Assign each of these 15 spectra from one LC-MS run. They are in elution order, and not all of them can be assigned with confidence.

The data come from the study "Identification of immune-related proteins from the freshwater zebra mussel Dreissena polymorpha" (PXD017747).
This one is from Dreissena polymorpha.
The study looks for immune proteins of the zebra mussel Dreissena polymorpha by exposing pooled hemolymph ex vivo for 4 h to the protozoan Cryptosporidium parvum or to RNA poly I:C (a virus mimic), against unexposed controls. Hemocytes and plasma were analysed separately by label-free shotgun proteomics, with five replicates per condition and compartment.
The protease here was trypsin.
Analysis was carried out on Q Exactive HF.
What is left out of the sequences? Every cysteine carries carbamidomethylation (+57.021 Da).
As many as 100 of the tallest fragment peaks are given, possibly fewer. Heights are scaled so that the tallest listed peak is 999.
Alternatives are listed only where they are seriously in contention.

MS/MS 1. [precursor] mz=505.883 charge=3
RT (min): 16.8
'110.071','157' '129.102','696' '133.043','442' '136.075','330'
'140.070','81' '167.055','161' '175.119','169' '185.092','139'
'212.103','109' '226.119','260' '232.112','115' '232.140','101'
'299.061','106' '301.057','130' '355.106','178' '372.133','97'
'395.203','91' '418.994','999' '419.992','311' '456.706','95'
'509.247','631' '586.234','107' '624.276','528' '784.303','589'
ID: QTCVDKCDGGYGR [75%]
What each peak is: y5 at 509.247; y7 at 784.303; y6 at 624.276; Imm-C(cam) at 133.043; Imm-Y at 136.075; y1 at 175.119; b2-H2O at 212.103; b5-H2O at 586.234; y2 at 232.140; b3-H2O at 372.133; y8^2 at 456.706; y3 at 395.203

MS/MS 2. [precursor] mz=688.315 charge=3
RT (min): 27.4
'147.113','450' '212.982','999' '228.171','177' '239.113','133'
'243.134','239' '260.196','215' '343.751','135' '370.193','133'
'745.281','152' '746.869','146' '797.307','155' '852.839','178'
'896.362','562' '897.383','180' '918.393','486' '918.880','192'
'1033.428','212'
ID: VKLESQEDTHGDDM[+31.9898]DALK [35%]
What each peak is: y8 at 896.362; y16^2 at 918.393; y1 at 147.113; LE internal at 243.134; y2 at 260.196; y9 at 1033.428; y15-H2O^2 at 852.839; b2 at 228.171; y14^2 at 797.307; y13-NH3^2 at 745.281; TH internal at 239.113

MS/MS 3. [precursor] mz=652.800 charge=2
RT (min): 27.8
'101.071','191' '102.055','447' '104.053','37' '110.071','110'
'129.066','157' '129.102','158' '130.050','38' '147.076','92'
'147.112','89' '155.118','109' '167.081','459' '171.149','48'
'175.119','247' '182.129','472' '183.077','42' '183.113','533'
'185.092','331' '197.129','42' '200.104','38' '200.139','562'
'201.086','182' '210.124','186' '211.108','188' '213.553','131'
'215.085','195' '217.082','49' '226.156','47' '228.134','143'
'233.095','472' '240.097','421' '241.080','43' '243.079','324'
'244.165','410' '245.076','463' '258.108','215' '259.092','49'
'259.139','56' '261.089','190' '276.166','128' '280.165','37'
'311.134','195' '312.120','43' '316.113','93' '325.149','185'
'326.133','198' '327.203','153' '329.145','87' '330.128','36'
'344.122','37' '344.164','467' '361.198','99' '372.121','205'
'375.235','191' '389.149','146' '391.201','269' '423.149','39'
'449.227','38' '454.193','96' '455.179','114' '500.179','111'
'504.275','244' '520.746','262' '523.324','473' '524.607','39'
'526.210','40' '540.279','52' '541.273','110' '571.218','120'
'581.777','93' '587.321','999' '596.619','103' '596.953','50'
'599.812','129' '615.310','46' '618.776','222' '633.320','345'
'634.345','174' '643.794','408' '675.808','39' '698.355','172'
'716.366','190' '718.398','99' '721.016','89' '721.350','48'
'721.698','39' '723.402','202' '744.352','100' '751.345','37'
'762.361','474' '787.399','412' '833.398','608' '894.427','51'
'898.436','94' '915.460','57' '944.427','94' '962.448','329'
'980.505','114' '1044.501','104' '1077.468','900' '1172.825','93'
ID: QVDEAEEEVTR [90%]
Mods: none | Elemental formula: C52H85N15O24 | Intensity explained: 35% | Bonds covered: 9 of 10
What each peak is: y9 at 1077.468; y7 at 833.398; a2 at 200.139; y6 at 762.361; Imm-E at 102.055; parent-H2O^2 at 643.794; y5 at 633.320; y8 at 962.448; y1 at 175.119; y4 at 504.275; b3-NH3 at 326.133; a1 at 101.071; y3 at 375.235; b2-NH3 at 211.108; b2-H2O at 210.124; b3-H2O at 325.149; b2 at 228.134; y2 at 276.166; b4-NH3 at 455.179; y6-H2O at 744.352; b4-H2O at 454.193; y8-H2O at 944.427; DEA internal at 316.113; y2-NH3 at 259.139; y5-H2O at 615.310; EAE-H2O internal at 312.120; b5-NH3 at 526.210; EAE internal at 330.128

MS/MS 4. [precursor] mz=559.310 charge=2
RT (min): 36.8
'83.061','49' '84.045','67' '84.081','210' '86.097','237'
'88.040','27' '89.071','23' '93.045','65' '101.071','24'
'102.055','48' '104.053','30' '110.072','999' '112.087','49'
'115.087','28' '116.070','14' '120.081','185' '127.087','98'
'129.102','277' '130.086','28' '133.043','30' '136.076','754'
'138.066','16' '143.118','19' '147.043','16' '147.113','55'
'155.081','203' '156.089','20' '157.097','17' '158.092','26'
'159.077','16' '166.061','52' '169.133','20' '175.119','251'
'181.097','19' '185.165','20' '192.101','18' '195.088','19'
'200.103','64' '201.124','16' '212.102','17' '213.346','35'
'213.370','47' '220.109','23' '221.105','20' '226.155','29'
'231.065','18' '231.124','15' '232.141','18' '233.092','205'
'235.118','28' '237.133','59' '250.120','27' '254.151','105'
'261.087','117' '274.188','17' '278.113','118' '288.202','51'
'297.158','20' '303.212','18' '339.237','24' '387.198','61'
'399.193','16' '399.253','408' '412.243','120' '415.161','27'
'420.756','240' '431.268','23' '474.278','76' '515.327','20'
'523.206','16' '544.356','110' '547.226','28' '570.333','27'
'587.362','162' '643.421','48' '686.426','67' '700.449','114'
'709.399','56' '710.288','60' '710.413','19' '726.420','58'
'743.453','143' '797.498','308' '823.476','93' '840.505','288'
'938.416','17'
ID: YNPGVLQK[+43.0058]R [80%]
What each peak is: Imm-Y at 136.076; y7 at 840.505; y1 at 175.119; y7^2 at 420.756; Imm-L/I at 86.097; y4 at 587.362; y6 at 743.453; y7-NH3^2 at 412.243; b2 at 278.113; b2-NH3 at 261.087; PGV internal at 254.151; y7-NH3 at 823.476; y3 at 474.278; y5 at 686.426; Imm-Q-NH3 at 84.045; y6-NH3 at 726.420; Imm-R-NH3 at 112.087; b4-NH3 at 415.161; y4-NH3 at 570.333; a2 at 250.120; y1-NH3 at 158.092; Imm-Q at 101.071

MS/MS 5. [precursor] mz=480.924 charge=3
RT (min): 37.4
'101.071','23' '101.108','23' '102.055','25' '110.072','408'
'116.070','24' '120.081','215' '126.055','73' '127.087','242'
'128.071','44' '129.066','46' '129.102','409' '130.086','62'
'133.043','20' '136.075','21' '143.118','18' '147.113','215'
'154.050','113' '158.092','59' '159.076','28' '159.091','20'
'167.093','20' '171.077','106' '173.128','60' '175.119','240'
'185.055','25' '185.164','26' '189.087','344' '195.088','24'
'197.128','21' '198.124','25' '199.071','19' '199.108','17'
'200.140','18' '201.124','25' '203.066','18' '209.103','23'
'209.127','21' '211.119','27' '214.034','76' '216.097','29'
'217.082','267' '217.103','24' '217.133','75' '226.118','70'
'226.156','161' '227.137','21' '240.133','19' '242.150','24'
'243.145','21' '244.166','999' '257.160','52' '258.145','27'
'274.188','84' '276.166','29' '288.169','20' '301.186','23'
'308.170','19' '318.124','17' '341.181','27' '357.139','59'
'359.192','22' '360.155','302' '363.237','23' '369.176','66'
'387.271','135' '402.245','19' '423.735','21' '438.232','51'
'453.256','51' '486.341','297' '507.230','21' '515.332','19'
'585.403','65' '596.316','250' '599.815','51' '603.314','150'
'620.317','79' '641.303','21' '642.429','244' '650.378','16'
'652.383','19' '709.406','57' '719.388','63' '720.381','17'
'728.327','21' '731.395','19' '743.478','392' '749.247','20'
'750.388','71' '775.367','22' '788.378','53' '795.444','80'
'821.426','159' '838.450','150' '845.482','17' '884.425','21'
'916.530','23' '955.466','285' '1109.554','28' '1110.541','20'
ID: AK[+43.0058]ARPVGDPFDPK [85%]; alternatively [+43.0058]-AKARPVGDPFDPK [5%]
The peaks do not settle the modification site.
Mods: carbamylation on K2 | Elemental formula: C64H101N19O19 | Intensity explained: 37% | Bonds covered: 6 of 12
What each peak is, taking the likeliest candidate: y2 at 244.166; y1-H2O at 129.102; DPF internal at 360.155; y1 at 147.113; Imm-F at 120.081; y2-H2O at 226.156; b8-NH3 at 821.426; y5 at 603.314; b8 at 838.450; b2-NH3 at 226.118; PVGD internal at 369.176; y1-NH3 at 130.086; b4-NH3 at 453.256; y11^2 at 599.815; y3-H2O at 341.181; Imm-K at 101.108; y7 at 775.367; y3 at 359.192; y2-NH3 at 227.137; b2 at 243.145

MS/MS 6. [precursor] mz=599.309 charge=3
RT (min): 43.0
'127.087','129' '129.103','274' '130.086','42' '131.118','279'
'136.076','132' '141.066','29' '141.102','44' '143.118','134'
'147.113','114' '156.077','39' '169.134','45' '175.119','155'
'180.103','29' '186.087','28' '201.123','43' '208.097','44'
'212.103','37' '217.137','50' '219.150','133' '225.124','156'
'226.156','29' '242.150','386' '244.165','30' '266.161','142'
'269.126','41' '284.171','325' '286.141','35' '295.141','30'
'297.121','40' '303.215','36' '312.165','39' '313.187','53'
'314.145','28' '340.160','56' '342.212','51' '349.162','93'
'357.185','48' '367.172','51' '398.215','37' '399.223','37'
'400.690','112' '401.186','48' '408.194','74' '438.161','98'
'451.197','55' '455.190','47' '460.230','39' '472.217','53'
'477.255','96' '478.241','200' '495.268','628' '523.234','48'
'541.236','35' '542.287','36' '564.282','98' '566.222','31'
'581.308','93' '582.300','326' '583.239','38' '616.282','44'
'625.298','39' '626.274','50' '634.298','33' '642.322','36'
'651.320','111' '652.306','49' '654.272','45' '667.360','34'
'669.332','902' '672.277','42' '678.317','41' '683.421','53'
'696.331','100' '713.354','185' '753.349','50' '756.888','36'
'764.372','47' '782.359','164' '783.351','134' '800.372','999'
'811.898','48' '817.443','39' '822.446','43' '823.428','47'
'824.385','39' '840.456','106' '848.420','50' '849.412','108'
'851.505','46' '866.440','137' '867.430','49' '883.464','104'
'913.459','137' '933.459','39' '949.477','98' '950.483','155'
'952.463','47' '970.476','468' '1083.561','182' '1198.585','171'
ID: IQANK[+43.0058]DLGIMSSPNHK [90%]
Mods: carbamylation on K5 | Elemental formula: C75H126N24O25S | Intensity explained: 66% | Bonds covered: 13 of 15 | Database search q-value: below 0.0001
What each peak is: y7 at 800.372; y6 at 669.332; y4 at 495.268; y9 at 970.476; b2 at 242.150; y5 at 582.300; y2 at 284.171; y1-H2O at 129.103; y4-NH3 at 478.241; b6 at 713.354; y10 at 1083.561; y11 at 1198.585; y7-H2O at 782.359; b2-NH3 at 225.124; y2-H2O at 266.161; b8-NH3 at 866.440; y8 at 913.459; y7-NH3 at 783.351; y1 at 147.113; y7^2 at 400.690; b8 at 883.464; b6-NH3 at 696.331; y5-H2O at 564.282; y4-H2O at 477.255; PNH internal at 349.162; b5-NH3 at 581.308; ANK[+43.0058]D internal at 472.217; b3 at 313.187; y6-NH3 at 652.306; b6^2 at 357.185; y9-H2O at 952.463; y1-NH3 at 130.086; PN internal at 212.103; DLGI internal at 399.223; y3 at 398.215; b12-H2O^2 at 642.322; y10^2 at 542.287; DLG internal at 286.141; QAN internal at 314.145; AN internal at 186.087

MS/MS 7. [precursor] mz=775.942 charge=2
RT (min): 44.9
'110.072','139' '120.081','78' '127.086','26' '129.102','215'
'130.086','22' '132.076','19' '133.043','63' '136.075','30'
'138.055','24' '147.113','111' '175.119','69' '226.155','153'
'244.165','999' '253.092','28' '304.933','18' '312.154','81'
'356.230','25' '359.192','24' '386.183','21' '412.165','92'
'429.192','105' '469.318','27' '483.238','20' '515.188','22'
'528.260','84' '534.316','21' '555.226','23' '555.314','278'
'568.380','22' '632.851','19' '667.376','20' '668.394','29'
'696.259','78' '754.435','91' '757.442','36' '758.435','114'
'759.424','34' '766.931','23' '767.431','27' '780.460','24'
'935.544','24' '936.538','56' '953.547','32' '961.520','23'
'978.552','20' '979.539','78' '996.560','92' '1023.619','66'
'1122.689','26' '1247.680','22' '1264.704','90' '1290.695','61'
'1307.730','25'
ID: CPK[+43.0058]VLNKIPVDPK [80%]; alternatively [+43.0058]-CPKVLNKIPVDPK [10%]
The peaks do not settle the modification site.
What each peak is, taking the likeliest candidate: y2 at 244.165; y5 at 555.314; y1-H2O at 129.102; y2-H2O at 226.155; y1 at 147.113; b3 at 429.192; b3-NH3 at 412.165; b8 at 996.560; b4 at 528.260; PVD internal at 312.154; b8-NH3 at 979.539; y9 at 1023.619; a1 at 133.043; b11-NH3 at 1290.695; y6 at 668.394; parent-NH3^2 at 767.431; y10 at 1122.689; LNK internal at 356.230; y3 at 359.192; parent-H2O^2 at 766.931; y1-NH3 at 130.086; b8-H2O at 978.552

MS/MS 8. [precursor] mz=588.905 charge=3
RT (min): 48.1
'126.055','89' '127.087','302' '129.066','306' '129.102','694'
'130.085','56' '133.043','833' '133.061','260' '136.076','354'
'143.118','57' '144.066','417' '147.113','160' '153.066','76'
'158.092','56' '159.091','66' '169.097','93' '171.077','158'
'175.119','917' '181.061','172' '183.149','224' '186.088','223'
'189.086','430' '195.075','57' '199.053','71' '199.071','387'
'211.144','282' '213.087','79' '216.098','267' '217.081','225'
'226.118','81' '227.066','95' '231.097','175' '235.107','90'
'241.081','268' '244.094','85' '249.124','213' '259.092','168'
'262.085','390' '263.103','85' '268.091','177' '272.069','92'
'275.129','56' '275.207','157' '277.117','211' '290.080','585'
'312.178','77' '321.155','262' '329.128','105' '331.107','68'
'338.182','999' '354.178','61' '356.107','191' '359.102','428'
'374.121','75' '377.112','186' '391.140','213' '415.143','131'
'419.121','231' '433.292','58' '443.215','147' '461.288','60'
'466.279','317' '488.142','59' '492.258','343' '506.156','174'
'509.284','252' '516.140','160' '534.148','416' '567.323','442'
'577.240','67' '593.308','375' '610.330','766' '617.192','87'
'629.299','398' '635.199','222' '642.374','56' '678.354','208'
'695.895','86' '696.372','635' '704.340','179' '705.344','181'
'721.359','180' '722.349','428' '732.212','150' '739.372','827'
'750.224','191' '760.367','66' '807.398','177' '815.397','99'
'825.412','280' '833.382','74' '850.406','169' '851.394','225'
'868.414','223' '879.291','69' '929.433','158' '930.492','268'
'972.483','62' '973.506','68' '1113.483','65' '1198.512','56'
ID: DTCEEDFEETK[+43.0058]YR [90%]
Mods: carbamylation on K11 | Elemental formula: C72H105N19O31S | Intensity explained: 47% | Bonds covered: 11 of 12 | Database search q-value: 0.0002
What each peak is: y2 at 338.182; y1 at 175.119; Imm-C(cam) at 133.043; y5 at 739.372; y4 at 610.330; a2 at 189.086; y5-NH3 at 722.349; b3-H2O at 359.102; CEED internal at 534.148; b2-H2O at 199.071; y4-NH3 at 593.308; Imm-Y at 136.076; y3-NH3 at 492.258; y2-NH3 at 321.155; y3 at 509.284; CEE internal at 419.121; b2 at 217.081; y6-NH3 at 851.394; y6 at 868.414; b5 at 635.199; EED-H2O internal at 356.107; b6 at 750.224; b3 at 377.112; y5-H2O at 721.359; b4 at 506.156; y6-H2O at 850.406; b6-H2O at 732.212; b5-H2O at 617.192; EED internal at 374.121; y8-NH3 at 1113.483; b4-H2O at 488.142; y1-NH3 at 158.092

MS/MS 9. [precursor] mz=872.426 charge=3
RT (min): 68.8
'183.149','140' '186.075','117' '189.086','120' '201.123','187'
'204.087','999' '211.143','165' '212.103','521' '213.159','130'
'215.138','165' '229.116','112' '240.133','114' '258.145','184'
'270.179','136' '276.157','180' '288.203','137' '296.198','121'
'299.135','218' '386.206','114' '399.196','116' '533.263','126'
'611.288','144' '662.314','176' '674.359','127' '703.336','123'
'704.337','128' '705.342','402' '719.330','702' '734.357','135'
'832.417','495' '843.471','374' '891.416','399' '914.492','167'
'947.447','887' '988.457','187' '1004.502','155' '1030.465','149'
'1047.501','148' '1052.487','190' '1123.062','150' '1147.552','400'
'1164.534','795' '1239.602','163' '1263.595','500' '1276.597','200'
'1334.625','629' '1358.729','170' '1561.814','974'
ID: VDKHPEADSLFVETVDLGEQETR via the M+1 peak [90%]
Mods: none | Elemental formula: C112H176N30O42 | Intensity explained: 26% | Bonds covered: 8 of 22 | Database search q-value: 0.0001
What each peak is: y8 at 947.447; y6 at 719.330; y7 at 832.417; y10 at 1147.552; y11 at 1276.597; y5 at 662.314; b11 at 1239.602; b11-H2O^2 at 611.288; b13^2 at 734.357; y4 at 533.263

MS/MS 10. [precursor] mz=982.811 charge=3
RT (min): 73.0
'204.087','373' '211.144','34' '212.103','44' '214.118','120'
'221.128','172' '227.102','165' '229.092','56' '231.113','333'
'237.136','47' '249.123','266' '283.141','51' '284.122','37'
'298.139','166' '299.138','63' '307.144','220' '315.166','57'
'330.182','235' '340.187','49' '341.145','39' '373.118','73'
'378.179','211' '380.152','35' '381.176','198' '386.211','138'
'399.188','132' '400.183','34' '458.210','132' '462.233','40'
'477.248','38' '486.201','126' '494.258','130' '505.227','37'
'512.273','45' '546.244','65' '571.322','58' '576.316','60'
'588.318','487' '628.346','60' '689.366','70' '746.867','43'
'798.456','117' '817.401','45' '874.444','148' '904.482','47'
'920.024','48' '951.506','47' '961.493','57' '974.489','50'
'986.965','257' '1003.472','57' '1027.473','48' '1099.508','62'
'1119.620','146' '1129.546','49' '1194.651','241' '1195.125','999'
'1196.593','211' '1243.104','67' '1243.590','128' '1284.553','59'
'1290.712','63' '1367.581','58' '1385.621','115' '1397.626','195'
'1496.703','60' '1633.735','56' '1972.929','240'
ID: FTVNPEATIPIEHVSCFEGQTPIACK via the M+1 peak [98%]
Mods: only the fixed ones | Elemental formula: C130H201N33O41S2 | Intensity explained: 44% | Bonds covered: 13 of 25 | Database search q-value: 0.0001
What each peak is: y5 at 588.318; b2-H2O at 231.113; b2 at 249.123; y17^2 at 986.965; y17 at 1972.929; b3-H2O at 330.182; y2 at 307.144; y3 at 378.179; y12 at 1397.626; a2 at 221.128; PEA internal at 298.139; y8 at 874.444; PEAT internal at 399.188; y6 at 689.366; PIEHV internal at 576.316; y13 at 1496.703; TVN internal at 315.166; y9 at 1003.472; y14 at 1633.735; PIE internal at 340.187; y20^2 at 1129.546; b18-H2O^2 at 1027.473; PEATI internal at 512.273; b4 at 462.233; NPE internal at 341.145; PIEH internal at 477.248

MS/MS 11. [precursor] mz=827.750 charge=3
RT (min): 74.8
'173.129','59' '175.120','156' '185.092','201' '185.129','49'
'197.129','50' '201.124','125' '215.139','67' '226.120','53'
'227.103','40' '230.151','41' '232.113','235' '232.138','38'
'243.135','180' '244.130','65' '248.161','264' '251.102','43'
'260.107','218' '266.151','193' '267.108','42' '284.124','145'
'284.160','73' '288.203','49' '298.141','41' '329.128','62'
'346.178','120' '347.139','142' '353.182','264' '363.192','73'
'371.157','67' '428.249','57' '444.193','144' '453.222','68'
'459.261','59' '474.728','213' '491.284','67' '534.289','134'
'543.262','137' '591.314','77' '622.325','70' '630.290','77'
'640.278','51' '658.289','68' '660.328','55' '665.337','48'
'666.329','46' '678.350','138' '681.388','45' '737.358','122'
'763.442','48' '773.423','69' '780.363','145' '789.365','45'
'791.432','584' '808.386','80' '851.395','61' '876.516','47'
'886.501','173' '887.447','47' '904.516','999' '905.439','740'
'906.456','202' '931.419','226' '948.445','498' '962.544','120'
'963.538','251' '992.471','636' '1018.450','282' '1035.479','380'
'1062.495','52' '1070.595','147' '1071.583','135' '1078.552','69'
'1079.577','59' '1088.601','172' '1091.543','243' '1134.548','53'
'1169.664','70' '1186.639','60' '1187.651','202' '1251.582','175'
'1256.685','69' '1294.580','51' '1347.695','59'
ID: unassigned

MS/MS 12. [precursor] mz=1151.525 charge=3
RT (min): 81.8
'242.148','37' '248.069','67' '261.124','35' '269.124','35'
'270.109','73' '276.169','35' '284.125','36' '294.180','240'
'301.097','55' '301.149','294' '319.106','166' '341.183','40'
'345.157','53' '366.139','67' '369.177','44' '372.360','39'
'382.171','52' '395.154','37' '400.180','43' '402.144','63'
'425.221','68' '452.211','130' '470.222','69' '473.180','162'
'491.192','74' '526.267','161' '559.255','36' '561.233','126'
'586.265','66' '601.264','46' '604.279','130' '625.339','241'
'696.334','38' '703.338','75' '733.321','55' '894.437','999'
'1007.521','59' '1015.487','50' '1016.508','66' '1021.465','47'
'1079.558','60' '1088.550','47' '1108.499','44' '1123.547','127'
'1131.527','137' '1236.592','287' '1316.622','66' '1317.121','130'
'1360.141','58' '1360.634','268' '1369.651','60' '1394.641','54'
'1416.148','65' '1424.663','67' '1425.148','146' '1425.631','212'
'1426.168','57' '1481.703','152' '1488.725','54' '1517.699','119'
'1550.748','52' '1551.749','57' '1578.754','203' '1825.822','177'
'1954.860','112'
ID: TASCALESCPLGYLEECRFEAIPGDVTMFK via the M+1 peak [90%]
Mods: only the fixed ones | Elemental formula: C149H231N37O49S4 | Intensity explained: 57% | Bonds covered: 12 of 29 | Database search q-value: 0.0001
What each peak is: y8 at 894.437; y21^2 at 1236.592; y23^2 isotope at 1360.634; y5 at 625.339; y2 at 294.180; ASC internal at 319.106; b5-H2O at 473.180; y4 at 526.267; y19^2 at 1131.527; b6 at 604.279; y22^2 isotope at 1317.121; b5 at 491.192; PGD internal at 270.109; PGDVT internal at 470.222; y3 at 425.221; y24^2 at 1424.663; SC internal at 248.069; y22^2 at 1316.622; b6-H2O at 586.265; y24-NH3^2 at 1416.148; b4-H2O at 402.144; y9 at 1007.521; y23^2 at 1360.141; ASC-H2O internal at 301.097; b7 at 733.321; CAL internal at 345.157; PGDVTM internal at 601.264; PGDV internal at 369.177; y2-H2O at 276.169

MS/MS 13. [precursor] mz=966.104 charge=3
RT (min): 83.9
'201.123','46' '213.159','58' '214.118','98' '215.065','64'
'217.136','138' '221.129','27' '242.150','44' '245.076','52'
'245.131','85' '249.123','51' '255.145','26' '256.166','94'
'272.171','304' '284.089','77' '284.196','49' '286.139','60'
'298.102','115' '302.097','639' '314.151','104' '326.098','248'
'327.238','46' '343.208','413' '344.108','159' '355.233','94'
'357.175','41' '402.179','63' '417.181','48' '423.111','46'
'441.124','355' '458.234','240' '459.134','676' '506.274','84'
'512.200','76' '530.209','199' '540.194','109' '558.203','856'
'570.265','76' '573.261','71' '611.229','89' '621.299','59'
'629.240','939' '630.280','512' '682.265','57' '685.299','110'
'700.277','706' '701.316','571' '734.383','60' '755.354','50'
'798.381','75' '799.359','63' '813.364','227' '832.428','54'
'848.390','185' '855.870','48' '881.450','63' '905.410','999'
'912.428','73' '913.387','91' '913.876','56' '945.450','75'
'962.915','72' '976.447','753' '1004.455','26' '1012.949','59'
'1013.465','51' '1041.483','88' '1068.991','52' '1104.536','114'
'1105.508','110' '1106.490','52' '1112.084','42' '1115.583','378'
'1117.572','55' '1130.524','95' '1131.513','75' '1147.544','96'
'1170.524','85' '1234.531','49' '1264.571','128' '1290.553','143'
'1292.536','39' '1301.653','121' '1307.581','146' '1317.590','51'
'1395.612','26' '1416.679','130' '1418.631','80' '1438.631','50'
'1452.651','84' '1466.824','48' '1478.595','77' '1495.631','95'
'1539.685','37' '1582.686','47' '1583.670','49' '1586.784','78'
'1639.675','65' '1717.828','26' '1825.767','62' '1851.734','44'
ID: no peptide assigned

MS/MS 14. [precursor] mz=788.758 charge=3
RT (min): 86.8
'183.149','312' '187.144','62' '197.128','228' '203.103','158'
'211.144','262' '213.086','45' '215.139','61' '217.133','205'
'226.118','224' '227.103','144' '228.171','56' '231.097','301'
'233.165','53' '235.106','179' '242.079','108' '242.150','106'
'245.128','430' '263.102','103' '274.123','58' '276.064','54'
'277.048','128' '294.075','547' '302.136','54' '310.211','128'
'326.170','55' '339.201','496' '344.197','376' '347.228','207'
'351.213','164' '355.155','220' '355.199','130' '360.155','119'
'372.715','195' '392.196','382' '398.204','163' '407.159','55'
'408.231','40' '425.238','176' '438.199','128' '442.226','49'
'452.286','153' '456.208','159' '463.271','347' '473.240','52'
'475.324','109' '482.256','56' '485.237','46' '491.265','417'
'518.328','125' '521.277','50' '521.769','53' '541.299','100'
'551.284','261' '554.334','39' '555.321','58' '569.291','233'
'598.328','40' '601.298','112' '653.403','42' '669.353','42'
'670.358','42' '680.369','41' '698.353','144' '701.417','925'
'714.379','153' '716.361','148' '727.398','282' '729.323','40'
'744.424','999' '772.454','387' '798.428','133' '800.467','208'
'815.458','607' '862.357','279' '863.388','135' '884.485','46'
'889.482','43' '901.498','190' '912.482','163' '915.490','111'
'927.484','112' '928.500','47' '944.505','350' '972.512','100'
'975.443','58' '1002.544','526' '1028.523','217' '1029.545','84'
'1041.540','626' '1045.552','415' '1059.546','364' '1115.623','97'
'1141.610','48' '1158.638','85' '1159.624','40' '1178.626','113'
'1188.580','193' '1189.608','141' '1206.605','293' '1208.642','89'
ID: FPFVPIVDGSFLTEAPEK[+43.0058]SIK [85%]; alternatively FPFVPIVDGSFLTEAPEK[+43.0058]SLK [5%]
Leucine and isoleucine cannot be told apart here.
Mods: carbamylation on K18 | Elemental formula: C112H170N24O32 | Intensity explained: 47% | Bonds covered: 14 of 20 | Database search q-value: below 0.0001
What each peak is, taking the likeliest candidate: y6 at 744.424; b10-H2O at 1041.540; y7 at 815.458; b2 at 245.128; b4 at 491.265; y9 at 1045.552; b3 at 392.196; PFV internal at 344.197; b10 at 1059.546; y8 at 944.505; a4 at 463.271; b11 at 1206.605; y6-NH3 at 727.398; PIVDGS internal at 569.291; y9-NH3 at 1028.523; b7 at 800.467; y3 at 347.228; a2 at 217.133; y6^2 at 372.715; PIVD internal at 425.238; PEK[+43.0058] internal at 398.204; y7-NH3 at 798.428; VPI internal at 310.211; y4 at 518.328; a11 at 1178.626; y8-NH3 at 927.484; b8 at 915.490; b9 at 972.512; y10 at 1158.638; PIVDG internal at 482.256; TEA internal at 302.136; y10-NH3 at 1141.610; y17-H2O^2 at 928.500; PEK[+43.0058]S internal at 485.237; PFVPIV internal at 653.403; y7^2 at 408.231; PFVPI internal at 554.334

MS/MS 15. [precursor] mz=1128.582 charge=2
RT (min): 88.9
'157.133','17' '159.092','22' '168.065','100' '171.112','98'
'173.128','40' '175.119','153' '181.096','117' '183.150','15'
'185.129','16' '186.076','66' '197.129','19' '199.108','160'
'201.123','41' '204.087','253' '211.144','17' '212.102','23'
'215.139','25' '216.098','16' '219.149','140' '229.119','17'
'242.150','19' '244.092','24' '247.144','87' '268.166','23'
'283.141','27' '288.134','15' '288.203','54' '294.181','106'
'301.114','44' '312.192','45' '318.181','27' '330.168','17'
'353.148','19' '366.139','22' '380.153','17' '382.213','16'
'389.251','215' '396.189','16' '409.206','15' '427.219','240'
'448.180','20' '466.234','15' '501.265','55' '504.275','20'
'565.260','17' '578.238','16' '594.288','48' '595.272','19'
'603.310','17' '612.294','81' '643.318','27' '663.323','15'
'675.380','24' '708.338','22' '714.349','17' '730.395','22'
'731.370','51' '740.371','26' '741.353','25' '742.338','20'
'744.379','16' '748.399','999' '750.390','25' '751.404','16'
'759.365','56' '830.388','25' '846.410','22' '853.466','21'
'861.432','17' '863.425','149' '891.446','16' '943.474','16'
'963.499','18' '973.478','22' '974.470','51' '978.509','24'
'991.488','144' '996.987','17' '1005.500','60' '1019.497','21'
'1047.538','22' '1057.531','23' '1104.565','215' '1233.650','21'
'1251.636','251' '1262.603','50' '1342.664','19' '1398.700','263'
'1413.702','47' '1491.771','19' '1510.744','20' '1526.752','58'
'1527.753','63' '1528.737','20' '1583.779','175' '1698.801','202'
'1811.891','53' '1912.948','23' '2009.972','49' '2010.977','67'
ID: FVPTIDGQFFLQDPFDTLR [90%]
Mods: none | Elemental formula: C107H154N24O30 | Intensity explained: 73% | Bonds covered: 16 of 18 | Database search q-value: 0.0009
What each peak is: y6 at 748.399; y11 at 1398.700; y10 at 1251.636; PTID internal at 427.219; y3 at 389.251; y9 at 1104.565; y14 at 1698.801; y13 at 1583.779; PT internal at 199.108; y1 at 175.119; y7 at 863.425; y8 at 991.488; a2 at 219.149; PT-H2O internal at 181.096; PTI-H2O internal at 294.181; PT-CO internal at 171.112; b2 at 247.144; PTIDGQ internal at 612.294; y17 isotope at 2010.977; y12 isotope at 1527.753; b9 at 1005.500; y12 at 1526.752; y2 at 288.203; y15 at 1811.891; y6-NH3 at 731.370; y17 at 2009.972; PTI internal at 312.192; DGQ internal at 301.114; ID-CO internal at 201.123; TI internal at 215.139; QD internal at 244.092; y16 at 1912.948; y8-H2O at 973.478; y6-H2O at 730.395; DGQF internal at 448.180; y4 at 504.275; VP internal at 197.129; LQ internal at 242.150; ID internal at 229.119; y17-NH3^2 at 996.987; TID internal at 330.168; QD-CO internal at 216.098